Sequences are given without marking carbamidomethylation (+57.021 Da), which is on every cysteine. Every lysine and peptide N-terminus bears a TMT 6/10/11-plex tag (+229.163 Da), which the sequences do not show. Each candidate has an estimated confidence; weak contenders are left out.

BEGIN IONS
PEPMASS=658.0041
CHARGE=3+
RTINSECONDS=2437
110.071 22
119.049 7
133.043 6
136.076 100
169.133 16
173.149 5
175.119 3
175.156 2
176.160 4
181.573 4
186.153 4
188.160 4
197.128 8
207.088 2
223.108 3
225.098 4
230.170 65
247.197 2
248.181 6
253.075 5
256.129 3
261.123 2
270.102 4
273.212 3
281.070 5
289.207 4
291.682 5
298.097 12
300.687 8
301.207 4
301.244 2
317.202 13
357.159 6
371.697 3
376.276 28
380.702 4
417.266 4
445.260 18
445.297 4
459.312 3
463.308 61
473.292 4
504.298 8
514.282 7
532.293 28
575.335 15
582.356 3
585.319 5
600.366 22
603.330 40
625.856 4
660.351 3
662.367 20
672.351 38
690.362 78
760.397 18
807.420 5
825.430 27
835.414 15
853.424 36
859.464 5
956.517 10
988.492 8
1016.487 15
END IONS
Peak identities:
* 376.276 = y_1 +K
* 463.308 = y_2 +S
* 600.366 = y_3 +H
* 300.687 = y_3(2+)
* 760.397 = y_4 +C
* 380.702 = y_4(2+)
* 859.464 = y_5 +V
* 956.517 = y_6 +P
* 317.202 = b_1 +S
* 445.260 = b_2 +Q
* 532.293 = b_3 +S
* 603.330 = b_4 +A
* 690.362 = b_5 +S
* 853.424 = b_6 +Y
* 1016.487 = b_7 +Y
* 445.297 = y_2-18
* 582.356 = y_3-18
* 291.682 = y_3-18(2+)
* 371.697 = y_4-18(2+)
* 514.282 = b_3-18
* 585.319 = b_4-18
* 672.351 = b_5-18
* 835.414 = b_6-18
* 289.207 = a_1
* 417.266 = a_2
* 504.298 = a_3
* 575.335 = a_4
* 662.367 = a_5
* 825.430 = a_6
* 988.492 = a_7
* 169.133 = int. PV-28
* 197.128 = int. PV
* 207.088 = int. HS-18
* 225.098 = int. HS
* 261.123 = int. YP
* 270.102 = int. CH-28
* 298.097 = int. CH
* 357.159 = int. PVC
* 110.071 = imm. H
* 133.043 = imm. C(cam)
* 136.076 = imm. Y
* 230.170 = intact tag
Interpretation: SQSASYYPVCHSK 99%
Mass error: -1.1 ppm
Matched intensity: 90%
Backbone bonds with an ion: 12 of 12
Protein's organism: Mus musculus
Precursor neutral mass: 1970.990 Da

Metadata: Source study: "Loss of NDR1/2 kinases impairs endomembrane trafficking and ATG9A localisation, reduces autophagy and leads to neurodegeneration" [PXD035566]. The sample was obtained from Mus musculus. Sample conditions: strain: C57BL/6J background; material: hippocampus; time: postnatal day 20; extract: total proteome (phospho-enrichment flow-through), high-pH reversed-phase fraction; tmt mix: 5 control and 5 Ndr1/2 double knockout hippocampi; fraction: high-pH fraction 4. Protease used: trypsin. The peptide ions were fragmented by HCD; the mass spectrometer was Orbitrap Eclipse.